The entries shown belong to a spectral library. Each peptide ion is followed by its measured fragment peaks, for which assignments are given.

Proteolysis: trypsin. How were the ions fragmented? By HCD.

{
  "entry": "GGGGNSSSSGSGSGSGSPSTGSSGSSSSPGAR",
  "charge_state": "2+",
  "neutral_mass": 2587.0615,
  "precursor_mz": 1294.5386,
  "m_z": [157.061,168.065,175.118,186.076,200.394,202.082,204.086,227.729,227.742,229.093,255.905,271.103,274.091,311.098,358.134,366.138,383.203,385.147,400.230,413.142,487.262,574.292,639.315,657.234,661.326,748.279,748.357,805.375,806.392,892.411,979.442,1036.463,1137.512,1224.540,1229.267,1234.741,1249.467,1267.476,1276.526,1285.537,1303.592,1321.598,1408.625,1465.647,1552.672,1609.693,1696.713,1753.760,1897.790,1898.830,1984.832],
  "i": [3,11,9,5,3,3,27,6,100,5,3,3,6,3,4,14,13,3,36,3,12,6,3,4,10,4,6,12,3,10,6,19,9,4,3,3,5,5,4,11,7,52,8,12,7,10,4,12,5,7,6],
  "assignment": ["","","y1","","","int NS","","","","b4","","","","","","","y4-NH3","","y4","b6-NH3","y5","y6","","","y7","b10","y8","y9","","y10","y11","y12","y13","y14","","","b17-H2O","b17","","prec-H2O 2+","y15-H2O","y15","y16","y17","y18","y19","y20","y21","y23","","y24"]
}
Probability correct: 0.99